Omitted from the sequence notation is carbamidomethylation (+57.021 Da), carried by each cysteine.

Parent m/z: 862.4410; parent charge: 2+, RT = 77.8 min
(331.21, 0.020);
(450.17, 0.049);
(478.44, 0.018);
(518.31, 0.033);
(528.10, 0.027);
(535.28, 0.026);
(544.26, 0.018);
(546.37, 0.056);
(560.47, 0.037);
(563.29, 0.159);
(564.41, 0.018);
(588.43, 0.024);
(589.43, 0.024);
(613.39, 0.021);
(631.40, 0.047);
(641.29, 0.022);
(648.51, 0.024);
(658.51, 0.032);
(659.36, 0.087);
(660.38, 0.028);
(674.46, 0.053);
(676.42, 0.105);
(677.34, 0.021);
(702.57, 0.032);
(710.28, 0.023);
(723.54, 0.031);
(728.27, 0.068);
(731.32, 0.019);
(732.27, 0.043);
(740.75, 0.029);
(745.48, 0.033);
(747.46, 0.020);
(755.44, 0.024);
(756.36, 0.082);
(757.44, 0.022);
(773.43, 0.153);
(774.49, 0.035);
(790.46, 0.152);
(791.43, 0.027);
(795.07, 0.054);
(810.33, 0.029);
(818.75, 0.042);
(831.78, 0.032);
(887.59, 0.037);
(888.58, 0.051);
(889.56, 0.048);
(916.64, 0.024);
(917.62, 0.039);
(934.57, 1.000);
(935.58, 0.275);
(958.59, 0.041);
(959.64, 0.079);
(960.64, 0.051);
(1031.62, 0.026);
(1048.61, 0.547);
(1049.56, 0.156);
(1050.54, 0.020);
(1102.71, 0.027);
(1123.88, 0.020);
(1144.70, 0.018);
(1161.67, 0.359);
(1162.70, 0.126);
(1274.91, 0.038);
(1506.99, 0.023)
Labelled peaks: 331.21 is y3, 560.47 is y5, 674.46 is y6, 934.57 is y8, 1048.61 is y9, 1161.67 is y10, 1274.91 is y11, 723.54 is y13++, 450.17 is b4, 563.29 is b5, 676.42 is b6, 790.46 is b7, 887.59 is b8, 1050.54 is b9, 916.64 is y8-H2O, 917.62 is y8-NH3, 1031.62 is y9-NH3, 1144.70 is y10-NH3, 546.37 is b5-NH3, 658.51 is b6-H2O, 659.36 is b6-NH3, 773.43 is b7-NH3, 535.28 is a5, 648.51 is a6, 564.41 is b5 isotope, 660.38 is b6-NH3 isotope, 677.34 is b6 isotope, 774.49 is b7-NH3 isotope, 791.43 is b7 isotope, 935.58 is y8 isotope, 1049.56 is y9 isotope, 1162.70 is y10 isotope
Proposed peptide: DYGNILNPYNTQLAK (prob. 0.99)
Modified residues: none
Monoisotopic mass: 1722.8577 Da
Precursor error: +5.7 ppm
Explained intensity: 77%
Cleavages seen: 9 of 14
Source protein: Protein p97 cilium adhesin (P97, Q601L9)
Precursor neutral mass: 1722.867 Da
Specificity: one end was not made by the enzyme
Order taken from the database: D1-Y2, G3-N4, T11-Q12, L13-K15

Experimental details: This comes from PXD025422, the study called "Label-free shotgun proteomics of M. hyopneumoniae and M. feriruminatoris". The study's record names Mesomycoplasma hyopneumoniae 232 and Mycoplasma feriruminatoris. Sample details: strain: 232; material: cells; medium: Hayflick medium without glucose with 0.5% sodium pyruvate; time: 48 h growth. Proteins were digested with trypsin. The instrument was LTQ Orbitrap Velos, and the fragmentation method was CID. Fragment tolerance: 0.5 m/z.